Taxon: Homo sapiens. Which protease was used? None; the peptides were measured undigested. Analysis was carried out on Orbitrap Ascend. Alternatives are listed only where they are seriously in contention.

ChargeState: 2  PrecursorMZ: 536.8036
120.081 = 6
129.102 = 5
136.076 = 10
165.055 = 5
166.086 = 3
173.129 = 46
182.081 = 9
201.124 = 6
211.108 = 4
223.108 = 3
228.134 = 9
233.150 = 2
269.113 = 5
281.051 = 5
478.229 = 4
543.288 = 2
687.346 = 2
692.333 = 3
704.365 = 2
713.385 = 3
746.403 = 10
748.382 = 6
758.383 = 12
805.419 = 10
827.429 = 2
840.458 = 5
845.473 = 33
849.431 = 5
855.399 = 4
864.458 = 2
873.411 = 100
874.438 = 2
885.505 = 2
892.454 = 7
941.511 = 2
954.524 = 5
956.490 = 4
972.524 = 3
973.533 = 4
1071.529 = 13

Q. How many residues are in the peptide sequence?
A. 9 residues long.

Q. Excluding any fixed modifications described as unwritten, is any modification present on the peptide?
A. None to report.

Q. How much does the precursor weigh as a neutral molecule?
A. Mass (neutral) 1071.593 Da, computed as (m/z − 1.00728) × 2.

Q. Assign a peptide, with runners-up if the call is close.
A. VQVVREETL
Conf.: high

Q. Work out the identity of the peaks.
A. 233.15: y2 | 746.40: y6 | 845.47: y7 | 973.53: y8 | 228.13: b2 | 840.46: b7 | 941.51: b8 | 211.11: b2-NH3
Looks chimeric with: TVDARVYSY, charge 2, m/z 537.27; its peaks: 182.08: y1 | 201.12: b2 | 269.11: y2 | 543.29: b5 | 687.35: y5 | 758.38: y6 | 805.42: b7 | 873.41: y7 | 892.45: b8